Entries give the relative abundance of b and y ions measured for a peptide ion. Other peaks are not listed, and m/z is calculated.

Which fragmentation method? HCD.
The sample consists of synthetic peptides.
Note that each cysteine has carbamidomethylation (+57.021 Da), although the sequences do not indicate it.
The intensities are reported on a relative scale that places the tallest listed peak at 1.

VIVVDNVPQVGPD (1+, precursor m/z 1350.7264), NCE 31
m/z 213.160 h 0.06 ion b(2), m/z 231.098 h 0.13 ion y(2), m/z 288.119 h 0.06 ion y(3), m/z 312.228 h 0.15 ion b(3), m/z 387.187 h 0.21 ion y(4)
m/z 411.297 h 0.05 ion b(4), m/z 515.246 h 0.04 ion y(5), m/z 526.324 h 0.04 ion b(5), m/z 612.299 h 1.00 ion y(6), m/z 640.366 h 0.24 ion b(6)
m/z 739.435 h 0.29 ion b(7)

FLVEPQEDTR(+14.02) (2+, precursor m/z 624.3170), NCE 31
m/z 189.135 h 0.02 ion y(1), m/z 261.160 h 0.58 ion b(2), m/z 290.182 h 0.15 ion y(2), m/z 331.659 h 0.01 ion y(5)++, m/z 360.228 h 0.13 ion b(3)
m/z 380.185 h 0.36 ion y(6)++, m/z 405.209 h 0.04 ion y(3), m/z 489.271 h 0.04 ion b(4), m/z 534.252 h 0.05 ion y(4), m/z 662.310 h 0.04 ion y(5)
m/z 759.363 h 1.00 ion y(6), m/z 888.406 h 0.33 ion y(7), m/z 987.474 h 0.42 ion y(8), m/z 1100.558 h 0.02 ion y(9)

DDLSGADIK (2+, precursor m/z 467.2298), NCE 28
m/z 147.113 h 0.06 ion y(1), m/z 231.061 h 0.33 ion b(2), m/z 260.197 h 0.22 ion y(2), m/z 344.145 h 0.10 ion b(3), m/z 352.203 h 0.04 ion y(7)++
m/z 375.224 h 0.04 ion y(3), m/z 431.177 h 0.05 ion b(4), m/z 446.261 h 0.04 ion y(4), m/z 503.282 h 0.38 ion y(5), m/z 590.314 h 1.00 ion y(6)
m/z 703.398 h 0.36 ion y(7), m/z 818.425 h 0.01 ion y(8)

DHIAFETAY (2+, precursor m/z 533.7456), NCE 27
m/z 182.081 h 1.00 ion y(1), m/z 253.093 h 0.07 ion b(2), m/z 253.118 h 0.24 ion y(2), m/z 354.166 h 0.03 ion y(3), m/z 357.166 h 0.02 ion b(6)++
m/z 366.177 h 0.17 ion b(3), m/z 407.690 h 0.05 ion b(7)++, m/z 437.214 h 0.20 ion b(4), m/z 584.283 h 0.18 ion b(5), m/z 713.325 h 0.30 ion b(6)
m/z 814.373 h 0.32 ion b(7), m/z 885.410 h 0.27 ion b(8)

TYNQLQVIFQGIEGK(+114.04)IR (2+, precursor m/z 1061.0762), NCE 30
m/z 175.119 h 0.11 ion y(1), m/z 265.118 h 0.12 ion b(2), m/z 288.203 h 0.08 ion y(2), m/z 379.161 h 0.10 ion b(3), m/z 507.220 h 0.26 ion b(4)
m/z 530.341 h 0.04 ion y(3), m/z 587.362 h 0.24 ion y(4), m/z 620.304 h 0.24 ion b(5), m/z 716.405 h 0.22 ion y(5), m/z 748.362 h 0.12 ion b(6)
m/z 847.431 h 0.21 ion b(7), m/z 886.510 h 0.61 ion y(7), m/z 929.021 h 0.03 ion y(15)++, m/z 960.515 h 0.07 ion b(8), m/z 1014.569 h 0.37 ion y(8)
m/z 1107.583 h 0.02 ion b(9), m/z 1161.637 h 1.00 ion y(9), m/z 1274.722 h 0.82 ion y(10), m/z 1373.790 h 0.43 ion y(11), m/z 1501.849 h 0.41 ion y(12)
m/z 1614.933 h 0.11 ion y(13)

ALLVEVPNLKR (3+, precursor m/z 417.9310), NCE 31
m/z 175.119 h 0.10 ion y(1), m/z 185.128 h 0.24 ion b(2), m/z 298.213 h 0.06 ion b(3), m/z 314.200 h 0.38 ion y(5)++, m/z 363.735 h 0.09 ion y(6)++
m/z 416.298 h 0.03 ion y(3), m/z 428.256 h 0.04 ion y(7)++, m/z 477.790 h 0.07 ion y(8)++, m/z 530.341 h 0.07 ion y(4), m/z 534.332 h 0.02 ion y(9)++
m/z 627.394 h 1.00 ion y(5), m/z 726.462 h 0.22 ion y(6), m/z 855.505 h 0.41 ion y(7), m/z 954.573 h 0.04 ion y(8)

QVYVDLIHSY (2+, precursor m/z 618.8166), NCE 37
m/z 182.081 h 0.21 ion y(1), m/z 228.134 h 0.18 ion b(2), m/z 269.113 h 0.10 ion y(2), m/z 391.198 h 0.06 ion b(3), m/z 406.172 h 1.00 ion y(3)
m/z 519.256 h 0.15 ion y(4), m/z 632.340 h 0.11 ion y(5), m/z 747.367 h 0.36 ion y(6), m/z 846.436 h 0.16 ion y(7), m/z 1009.499 h 0.06 ion y(8)

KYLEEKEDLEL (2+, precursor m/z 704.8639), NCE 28
m/z 132.102 h 0.11 ion y(1), m/z 261.145 h 0.14 ion y(2), m/z 292.166 h 0.27 ion b(2), m/z 374.229 h 0.05 ion y(3), m/z 405.250 h 0.25 ion b(3)
m/z 489.255 h 0.02 ion y(4), m/z 518.253 h 0.23 ion b(8)++, m/z 534.292 h 0.20 ion b(4), m/z 574.795 h 0.30 ion b(9)++, m/z 639.317 h 1.00 ion b(10)++
m/z 663.335 h 0.26 ion b(5), m/z 746.393 h 0.14 ion y(6), m/z 791.430 h 0.11 ion b(6), m/z 875.436 h 0.16 ion y(7), m/z 920.472 h 0.11 ion b(7)
m/z 1004.478 h 0.29 ion y(8), m/z 1035.499 h 0.26 ion b(8), m/z 1117.562 h 0.43 ion y(9), m/z 1148.583 h 0.36 ion b(9), m/z 1277.626 h 0.07 ion b(10)
m/z 1280.626 h 0.26 ion y(10)

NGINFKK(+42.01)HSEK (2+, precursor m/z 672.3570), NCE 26
m/z 147.113 h 0.36 ion y(1), m/z 172.072 h 0.43 ion b(2), m/z 276.155 h 0.33 ion y(2), m/z 285.156 h 0.63 ion b(3), m/z 363.187 h 0.29 ion y(3)
m/z 399.199 h 0.09 ion b(4), m/z 500.246 h 0.31 ion y(4), m/z 530.283 h 0.41 ion y(8)++, m/z 586.825 h 0.41 ion y(9)++, m/z 599.304 h 0.76 ion b(10)++
m/z 615.336 h 0.57 ion y(10)++, m/z 670.352 h 0.47 ion y(5), m/z 844.468 h 0.26 ion b(7), m/z 945.515 h 0.36 ion y(7), m/z 981.526 h 0.13 ion b(8)
m/z 1059.558 h 1.00 ion y(8), m/z 1068.558 h 0.25 ion b(9), m/z 1229.664 h 0.13 ion y(10)